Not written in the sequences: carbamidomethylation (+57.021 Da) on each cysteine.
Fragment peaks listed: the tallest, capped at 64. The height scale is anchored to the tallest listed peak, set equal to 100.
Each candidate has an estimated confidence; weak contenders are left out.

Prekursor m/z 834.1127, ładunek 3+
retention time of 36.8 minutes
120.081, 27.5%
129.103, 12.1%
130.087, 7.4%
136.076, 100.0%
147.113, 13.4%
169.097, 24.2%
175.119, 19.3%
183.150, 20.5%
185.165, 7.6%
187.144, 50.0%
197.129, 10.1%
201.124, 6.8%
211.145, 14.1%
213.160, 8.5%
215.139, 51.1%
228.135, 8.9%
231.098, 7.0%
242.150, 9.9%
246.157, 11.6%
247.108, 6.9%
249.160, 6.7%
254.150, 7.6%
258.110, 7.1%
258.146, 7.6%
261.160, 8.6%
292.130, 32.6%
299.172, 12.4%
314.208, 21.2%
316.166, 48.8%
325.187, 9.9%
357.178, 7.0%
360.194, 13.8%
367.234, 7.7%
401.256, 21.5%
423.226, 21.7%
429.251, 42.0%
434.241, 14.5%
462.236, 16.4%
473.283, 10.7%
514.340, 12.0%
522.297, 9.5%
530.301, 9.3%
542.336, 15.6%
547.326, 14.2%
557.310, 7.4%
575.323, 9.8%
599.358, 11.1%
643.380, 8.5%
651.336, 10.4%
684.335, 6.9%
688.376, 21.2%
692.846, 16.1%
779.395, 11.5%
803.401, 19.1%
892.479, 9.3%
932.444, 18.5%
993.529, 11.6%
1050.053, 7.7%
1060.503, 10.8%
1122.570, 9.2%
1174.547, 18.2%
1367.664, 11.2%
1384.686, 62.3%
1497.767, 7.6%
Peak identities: 120.08 -> immonium F, 136.08 -> immonium Y, 175.12 -> y1, 246.16 -> y2, 292.13 -> b3, 299.17 -> int(NLA), 316.17 -> int(PAF), 325.19 -> int(PLN), 429.25 -> int(LPAF), 434.24 -> a5, 462.24 -> b5, 473.28 -> y4, 542.34 -> int(PAFLL), 547.33 -> a6, 557.31 -> b6-H2O, 575.32 -> b6, 684.34 -> y12-NH3++, 688.38 -> y6, 692.85 -> y12++, 803.40 -> y7, 932.44 -> y8, 1060.50 -> y9, 1174.55 -> y10, 1367.66 -> y12-NH3, 1384.69 -> y12, 1497.77 -> y13
Possible sequences:
1. GAYLGLPAFLLPLNQEDNTNLAR (99%)
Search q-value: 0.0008
Protein: Protein arginine N-methyltransferase 5 (PRMT5, O14744)
Protein positions: 114-136
Species: Homo sapiens
Precursor neutral mass: 2499.316 Da
Residues whose order the peaks leave open: G1-Y3, L4-G5, P7-L10, P12-L13, N18-T19, N20-L21

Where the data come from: Species of origin: Homo sapiens. Anti-Flag affinity gel immunoprecipitation from Panc-1 lysates, Flag-peptide elution, gel electrophoresis with silver stain, LC-MS/MS on Q Exactive Plus. The sample: strain: Panc-1; material: pancreatic ductal adenocarcinoma cells; treatment: pull-down with bait Flag-PAI-1; extract: anti-Flag immunoprecipitate. The digesting enzyme was trypsin. The measurements used Q Exactive Plus as the mass spectrometer and HCD for fragmentation.